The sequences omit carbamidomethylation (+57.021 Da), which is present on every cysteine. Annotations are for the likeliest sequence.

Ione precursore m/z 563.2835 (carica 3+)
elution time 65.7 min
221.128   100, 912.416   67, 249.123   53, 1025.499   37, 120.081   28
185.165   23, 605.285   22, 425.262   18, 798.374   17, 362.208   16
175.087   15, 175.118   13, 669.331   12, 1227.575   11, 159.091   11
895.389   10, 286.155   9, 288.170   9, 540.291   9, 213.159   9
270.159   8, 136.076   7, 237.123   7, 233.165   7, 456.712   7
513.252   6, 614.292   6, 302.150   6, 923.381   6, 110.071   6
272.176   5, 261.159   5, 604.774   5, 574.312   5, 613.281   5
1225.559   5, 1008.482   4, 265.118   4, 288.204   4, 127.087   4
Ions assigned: {"175.12": "y1+", "288.20": "y2+", "425.26": "y3+", "540.29": "y4+", "669.33": "y5+", "798.37": "y6+", "912.42": "y7+", "456.71": "y7++", "1025.50": "y8+", "513.25": "y8++", "1227.58": "y9+", "614.29": "y9++", "249.12": "b2+", "362.21": "b3+", "895.39": "y7-NH3+", "1008.48": "y8-NH3+", "605.29": "y9-H2O++", "221.13": "a2+", "185.17": "internal-LV-CO", "213.16": "internal-LV", "233.17": "internal-FL-CO", "261.16": "internal-FL", "302.15": "internal-VW[+15.9949]", "110.07": "imm. H", "120.08": "imm. F", "159.09": "imm. W"}
Suggested sequence: TFLVW[+15.9949]INEEDHLR (prob. 90%)
Chemical formula: C77H114N20O23
Calculated monoisotopic mass: 1686.8366 Da
Precursor error: -4.7 ppm
Matched intensity: 84%
Cleavages seen: 11 of 12
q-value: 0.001
Organism: Mus musculus
Precursor neutral mass: 1686.829 Da
Order not shown by the fragments: T1-F2

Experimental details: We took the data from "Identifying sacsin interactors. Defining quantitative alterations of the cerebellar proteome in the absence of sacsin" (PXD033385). Organisms in this study: Homo sapiens and Mus musculus. Digestion of the proteins employed trypsin. The fragmentation method was HCD.